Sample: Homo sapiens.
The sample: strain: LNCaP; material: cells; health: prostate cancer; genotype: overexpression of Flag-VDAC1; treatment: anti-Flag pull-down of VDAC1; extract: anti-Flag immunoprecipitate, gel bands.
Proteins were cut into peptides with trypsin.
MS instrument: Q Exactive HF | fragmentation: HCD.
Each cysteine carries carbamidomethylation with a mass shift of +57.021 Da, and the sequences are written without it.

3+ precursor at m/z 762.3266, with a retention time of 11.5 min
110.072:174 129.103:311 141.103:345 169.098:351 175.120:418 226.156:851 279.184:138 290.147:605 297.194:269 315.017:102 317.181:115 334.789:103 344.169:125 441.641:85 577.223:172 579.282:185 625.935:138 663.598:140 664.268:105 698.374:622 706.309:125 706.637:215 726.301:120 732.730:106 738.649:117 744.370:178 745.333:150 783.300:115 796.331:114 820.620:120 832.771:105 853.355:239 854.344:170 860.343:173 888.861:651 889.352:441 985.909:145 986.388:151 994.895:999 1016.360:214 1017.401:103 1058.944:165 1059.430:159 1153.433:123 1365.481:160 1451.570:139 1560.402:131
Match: APKPDGPGGGPGGSHM(+31.99)GGNYGDDR
Reliability: strong, 90%
PTMs: dioxidation on M16
Elemental formula: C92H137N31O36S
Theoretical neutral mass: 2283.9563 Da
Intensity explained: 62%
Bond coverage: 12 of 23
Organism: Homo sapiens
Observed mass: 2283.958 Da
Labelled peaks: 175.120 y1 +R, 290.147 y2 +D, 796.331 y7, 853.355 y8 +G, 1153.433 y10 +HM(+31.99), 577.223 y10^2, 1451.570 y14, 726.301 y14^2, 783.300 y16^2 +GG, 860.343 y18^2 +PG, 888.861 y19^2 +G, 994.895 y21^2 +PD, 663.598 y21^3, 1058.944 y22^2 +K, 738.649 y23^3 +P, 169.098 b2 +AP, 297.194 b3 +K, 745.333 b17^2, 985.909 y21-H2O^2, 986.388 y21-NH3^2, 279.184 b3-H2O, 141.103 a2, 226.156 int. PK, 110.072 H immonium